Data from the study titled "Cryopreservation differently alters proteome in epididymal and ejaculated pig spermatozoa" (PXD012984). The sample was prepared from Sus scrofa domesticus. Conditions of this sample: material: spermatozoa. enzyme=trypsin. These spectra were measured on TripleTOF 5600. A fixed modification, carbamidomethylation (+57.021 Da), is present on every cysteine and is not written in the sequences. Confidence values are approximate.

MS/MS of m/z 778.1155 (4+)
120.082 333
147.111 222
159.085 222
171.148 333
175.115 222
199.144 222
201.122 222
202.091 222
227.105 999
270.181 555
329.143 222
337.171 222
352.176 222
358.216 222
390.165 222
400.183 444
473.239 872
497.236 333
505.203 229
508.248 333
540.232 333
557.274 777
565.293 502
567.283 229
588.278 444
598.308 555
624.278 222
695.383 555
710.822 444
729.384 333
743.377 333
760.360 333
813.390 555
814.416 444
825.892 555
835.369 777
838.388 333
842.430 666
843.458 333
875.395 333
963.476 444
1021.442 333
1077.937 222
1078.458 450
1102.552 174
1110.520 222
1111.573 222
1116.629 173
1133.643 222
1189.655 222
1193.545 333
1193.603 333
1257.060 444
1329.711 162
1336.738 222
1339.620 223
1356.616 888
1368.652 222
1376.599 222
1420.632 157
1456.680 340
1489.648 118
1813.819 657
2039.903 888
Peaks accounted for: 557.274 = y5, 835.369 = y7 +YD, 963.476 = y8 +K, 1110.520 = y9 +F, 1420.632 = y11 +YM(ox), 710.822 = y11^2, 760.360 = y12^2 +V, 1813.819 = y14 +YM, 2039.903 = y16 +PE, 199.144 = b2 +VV, 270.181 = b3 +A, 598.308 = b6 +VND, 695.383 = b7 +P, 842.430 = b8 +F, 352.176 = y3-NH3, 473.239 = y8-H2O^2, 171.148 = a2, 329.143 = internal VND, 390.165 = internal PEY, 400.183 = internal AVND, 120.082 = immonium F
Top hit: VVAVNDPFIDPEYMVYM(ox)FKYDSTHGR
Assignment confidence: 99%
Mods: oxidation on M17
Calculated mass: 3108.4361 Da
Precursor mass error: -1.0 ppm
Intensity explained: 42%
Cleavages seen: 13 of 25
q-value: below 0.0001
Measured neutral mass: 3108.433 Da